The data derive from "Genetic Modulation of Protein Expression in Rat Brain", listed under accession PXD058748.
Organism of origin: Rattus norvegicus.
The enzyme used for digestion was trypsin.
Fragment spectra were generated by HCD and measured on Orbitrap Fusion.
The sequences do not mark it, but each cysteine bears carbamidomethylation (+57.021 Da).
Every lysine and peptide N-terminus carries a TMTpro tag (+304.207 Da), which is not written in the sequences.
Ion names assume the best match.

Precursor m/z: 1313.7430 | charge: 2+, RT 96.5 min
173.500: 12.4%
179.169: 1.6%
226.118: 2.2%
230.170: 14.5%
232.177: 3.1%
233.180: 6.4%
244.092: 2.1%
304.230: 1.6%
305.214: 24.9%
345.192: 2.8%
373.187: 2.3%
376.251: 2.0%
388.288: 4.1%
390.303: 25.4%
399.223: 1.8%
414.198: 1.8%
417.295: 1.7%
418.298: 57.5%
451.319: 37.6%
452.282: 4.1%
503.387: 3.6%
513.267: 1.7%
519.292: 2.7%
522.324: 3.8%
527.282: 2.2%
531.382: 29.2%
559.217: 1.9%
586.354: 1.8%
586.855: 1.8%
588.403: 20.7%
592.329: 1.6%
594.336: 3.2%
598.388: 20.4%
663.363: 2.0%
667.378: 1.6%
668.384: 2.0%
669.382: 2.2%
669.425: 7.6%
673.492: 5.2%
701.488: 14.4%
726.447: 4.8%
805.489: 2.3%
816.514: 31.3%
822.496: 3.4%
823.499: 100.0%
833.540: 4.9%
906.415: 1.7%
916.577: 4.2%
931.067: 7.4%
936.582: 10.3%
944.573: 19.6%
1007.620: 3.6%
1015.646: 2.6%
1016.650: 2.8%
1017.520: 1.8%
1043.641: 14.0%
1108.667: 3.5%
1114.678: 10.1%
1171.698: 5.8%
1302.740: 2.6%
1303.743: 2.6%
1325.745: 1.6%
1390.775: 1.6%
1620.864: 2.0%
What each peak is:
451.319: y1+
598.388: y2+
669.425: y3+
726.447: y4+
823.499: y5+
936.582: y6+
1007.620: y7+
1108.667: y8+
418.298: b1+
531.382: b2+
588.403: b3+
701.488: b4+
816.514: b5+
944.573: b6+
1043.641: b7+
1114.678: b8+
1171.698: b9+
1302.740: b10+
390.303: a1+
503.387: a2+
673.492: a4+
916.577: a6+
1015.646: a7+
226.118: PGA internal
244.092: DQ internal
373.187: PGAF internal
399.223: IGLD internal
414.198: GLDQ internal
305.214: intact tag
1016.650: a7+ iso1
1303.743: b10+ iso1
ID: IIGLDQVAGMSETALPGAFK, 0.99
PTMs: only the fixed ones | Elemental formula: C106[13C]14H198N24[15N]4O34S | Error: +0.7 ppm | Intensity explained: 81% | Bonds covered: 18 of 19 | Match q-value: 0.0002 | Protein: Myosin-9 (Myh9, Q62812) | Stretches of unproven order: S11-E12